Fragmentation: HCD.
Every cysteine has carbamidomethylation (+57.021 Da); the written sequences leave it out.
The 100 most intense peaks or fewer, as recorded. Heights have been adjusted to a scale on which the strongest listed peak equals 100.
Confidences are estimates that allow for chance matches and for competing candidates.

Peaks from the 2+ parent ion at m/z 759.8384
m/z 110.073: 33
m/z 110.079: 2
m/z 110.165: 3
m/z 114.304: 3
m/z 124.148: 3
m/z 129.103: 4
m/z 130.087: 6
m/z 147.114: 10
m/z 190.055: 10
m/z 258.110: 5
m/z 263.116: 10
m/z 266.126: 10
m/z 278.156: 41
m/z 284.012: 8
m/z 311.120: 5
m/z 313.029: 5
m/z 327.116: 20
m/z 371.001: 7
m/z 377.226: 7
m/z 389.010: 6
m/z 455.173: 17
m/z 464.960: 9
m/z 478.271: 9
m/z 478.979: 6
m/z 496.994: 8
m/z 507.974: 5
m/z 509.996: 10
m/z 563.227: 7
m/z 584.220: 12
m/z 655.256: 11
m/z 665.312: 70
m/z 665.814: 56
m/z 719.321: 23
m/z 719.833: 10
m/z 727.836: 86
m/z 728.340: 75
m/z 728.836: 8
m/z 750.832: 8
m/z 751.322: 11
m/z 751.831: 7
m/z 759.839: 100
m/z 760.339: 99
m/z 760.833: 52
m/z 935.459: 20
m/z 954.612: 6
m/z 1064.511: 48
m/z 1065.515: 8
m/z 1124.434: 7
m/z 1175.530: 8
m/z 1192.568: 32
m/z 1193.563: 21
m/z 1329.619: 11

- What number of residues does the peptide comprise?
  The peptide is 12 residues long.

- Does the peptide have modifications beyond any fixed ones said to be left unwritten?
  Yep: acetylation on the N-terminus and oxidation on M1.

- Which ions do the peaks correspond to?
  147.114 y1+ +K, 278.156 y2+ +M, 377.226 y3+ +V, 478.271 y4+ +T, 935.459 y8+, 1064.511 y9+ +E, 1192.568 y10+ +Q, 1329.619 y11+ +H, 665.312 y11++, 190.055 b1+ +(ac)-M(ox), 327.116 b2+ +H, 455.173 b3+ +Q, 584.220 b4+ +E, 655.256 b5+ +A, 129.103 y1-H2O+, 130.087 y1-NH3+, 719.321 y6-NH3+, 1175.530 y10-NH3+, 263.116 b2-CH4SO+, 1124.434 b9-H2O+, 563.227 b9-NH3++, 727.836 p-CH4SO++, 750.832 p-H2O++, 751.322 p-NH3++, 759.839 p++, 258.110 int. QE, 266.126 int. HQ, 110.073 immonium H, 665.814 y11++ M+1, 728.340 p-CH4SO++ M+1, 728.836 p-CH4SO++ M+2, 760.339 p++ M+1, 1065.515 y9+ M+1, 1193.563 y10+ M+1

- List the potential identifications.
  (ac)-M(ox)HQEAQEETVMK 99%

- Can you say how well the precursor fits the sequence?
  Error in ppm: +8.7 (calculated m/z 759.8318).

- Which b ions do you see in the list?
  b1, b2, b3, b4 and b5.

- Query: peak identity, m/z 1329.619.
  The ion y11+ accounts for m/z 1329.619: the last 11 residues (HQEAQEETVMK), charge 1+.